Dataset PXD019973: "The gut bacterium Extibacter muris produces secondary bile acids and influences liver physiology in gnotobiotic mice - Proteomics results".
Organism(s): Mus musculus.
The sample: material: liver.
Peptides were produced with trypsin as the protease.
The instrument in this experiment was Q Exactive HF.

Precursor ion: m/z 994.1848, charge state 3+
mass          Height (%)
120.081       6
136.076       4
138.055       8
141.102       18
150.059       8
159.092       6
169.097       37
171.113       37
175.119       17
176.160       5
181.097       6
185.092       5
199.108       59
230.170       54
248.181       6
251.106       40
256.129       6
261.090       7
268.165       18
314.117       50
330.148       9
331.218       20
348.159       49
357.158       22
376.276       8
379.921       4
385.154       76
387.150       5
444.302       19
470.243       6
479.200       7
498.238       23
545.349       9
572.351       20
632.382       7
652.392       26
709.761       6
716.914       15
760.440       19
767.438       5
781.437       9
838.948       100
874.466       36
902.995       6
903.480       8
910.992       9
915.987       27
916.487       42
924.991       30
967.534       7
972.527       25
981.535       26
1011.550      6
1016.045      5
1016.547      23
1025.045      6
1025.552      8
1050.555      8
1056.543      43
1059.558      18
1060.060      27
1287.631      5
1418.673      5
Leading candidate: [TMT6plex]-TITSQWK[TMT6plex]EEDATLSSPAVVMPTM
Certainty: 99%
Elemental formula: C125[13C]8H216N28[15N]2O42S2 | Monoisotopic mass: 2979.5339 Da | Share of listed intensity explained: 68% | Bond coverage: 17 of 22 | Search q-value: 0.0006 | Protein's organism: Mus musculus | Observed mass: 2979.533 Da
Matched peaks:
  141.102 internal PA-28
  150.059 y1
  159.092 immonium W
  169.097 internal PA
  171.113 internal AV
  181.097 internal PT-18
  185.092 internal SP
  199.108 internal PT
  230.170 whole tag
  251.106 y2
  256.129 internal SPA
  268.165 internal PAV
  330.148 y3-18
  331.218 b1
  348.159 y3
  444.302 b2
  479.200 y4
  545.349 b3
  632.382 b4
  652.392 b7(2+)
  716.914 b8(2+)
  760.440 b5
  781.437 b9(2+)
  838.948 b10(2+)
  874.466 b11(2+)
  915.987 b12-18(2+)
  916.487 b12-18(2+) iso1
  924.991 b12(2+)
  972.527 b13-18(2+)
  981.535 b13(2+)
  1016.045 b14-18(2+)
  1025.045 b14(2+)
  1025.552 b14(2+) iso1
  1059.558 b15-18(2+)
  1060.060 b15-17(2+)